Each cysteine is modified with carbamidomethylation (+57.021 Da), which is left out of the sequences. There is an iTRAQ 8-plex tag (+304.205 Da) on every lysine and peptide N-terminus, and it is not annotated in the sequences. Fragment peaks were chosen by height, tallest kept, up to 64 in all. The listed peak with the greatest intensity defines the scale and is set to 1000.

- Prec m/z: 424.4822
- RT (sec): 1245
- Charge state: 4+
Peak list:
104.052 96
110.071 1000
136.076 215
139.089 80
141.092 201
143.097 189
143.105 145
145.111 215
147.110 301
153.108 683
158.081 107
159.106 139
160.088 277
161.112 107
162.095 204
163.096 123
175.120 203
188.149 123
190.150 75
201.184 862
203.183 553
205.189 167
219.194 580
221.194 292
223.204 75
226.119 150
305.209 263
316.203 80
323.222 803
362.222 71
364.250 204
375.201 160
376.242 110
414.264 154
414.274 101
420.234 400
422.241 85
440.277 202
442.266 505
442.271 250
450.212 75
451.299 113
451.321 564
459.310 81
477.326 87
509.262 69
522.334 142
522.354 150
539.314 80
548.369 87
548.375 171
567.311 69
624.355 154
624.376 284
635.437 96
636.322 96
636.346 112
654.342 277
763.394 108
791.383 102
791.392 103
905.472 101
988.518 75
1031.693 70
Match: DFSHPQMPK [0.99]
Formula: C62[13C]14H119N19[15N]2O20S
Calculated monoisotopic mass: 1693.9071 Da
Bond coverage: 6 of 8
Neutral mass: 1693.900 Da
Order not shown by the fragments: P5-M7
Peak labels: 104.052 = M immonium; 110.071 = H immonium; 420.234 = b1+; 450.212 = int(SHPQ); 451.321 = y1+; 539.314 = a2+; 548.369 = y2+; 567.311 = b2+; 636.322 = b3-H2O+; 654.342 = b3+; 791.392 = b4+

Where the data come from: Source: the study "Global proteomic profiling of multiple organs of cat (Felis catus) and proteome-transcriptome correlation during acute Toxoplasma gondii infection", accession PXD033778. The material is from Felis catus. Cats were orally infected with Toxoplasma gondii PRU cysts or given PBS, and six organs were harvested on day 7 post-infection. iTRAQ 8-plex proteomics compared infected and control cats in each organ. Experimental condition: time: 7 days post-infection. The digesting enzyme was trypsin. The instrument was TripleTOF 5600.